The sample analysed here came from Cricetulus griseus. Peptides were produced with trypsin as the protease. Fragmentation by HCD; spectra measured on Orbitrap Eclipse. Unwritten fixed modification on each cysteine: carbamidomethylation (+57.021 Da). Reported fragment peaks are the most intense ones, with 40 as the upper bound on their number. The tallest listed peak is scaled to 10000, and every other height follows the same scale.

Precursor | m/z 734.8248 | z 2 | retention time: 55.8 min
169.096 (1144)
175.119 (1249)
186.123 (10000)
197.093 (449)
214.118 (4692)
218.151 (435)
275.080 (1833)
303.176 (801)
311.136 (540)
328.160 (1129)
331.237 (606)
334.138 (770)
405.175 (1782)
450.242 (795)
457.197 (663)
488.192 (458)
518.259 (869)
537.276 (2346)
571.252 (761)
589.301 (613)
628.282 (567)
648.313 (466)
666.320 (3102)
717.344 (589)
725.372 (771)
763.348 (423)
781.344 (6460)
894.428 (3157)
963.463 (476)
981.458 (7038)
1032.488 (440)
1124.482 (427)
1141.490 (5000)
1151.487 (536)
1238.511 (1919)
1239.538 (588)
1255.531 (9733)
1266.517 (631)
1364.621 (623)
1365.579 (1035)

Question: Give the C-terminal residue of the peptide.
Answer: Arginine [R].

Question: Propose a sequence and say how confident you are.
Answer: NVNCSIDESFQR (near certain, 99%)

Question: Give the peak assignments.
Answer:
- y1, 175.119
- a2, 186.123
- b2-NH3, 197.093
- b2, 214.118
- int NC, 275.080
- y2, 303.176
- b3-NH3, 311.136
- b3, 328.160
- y3, 450.242
- b4, 488.192
- y4, 537.276
- y9 2+, 571.252
- y5-H2O, 648.313
- y5, 666.320
- y6, 781.344
- y7, 894.428
- y8, 981.458
- y9, 1141.490
- y10-NH3, 1238.511
- y10, 1255.531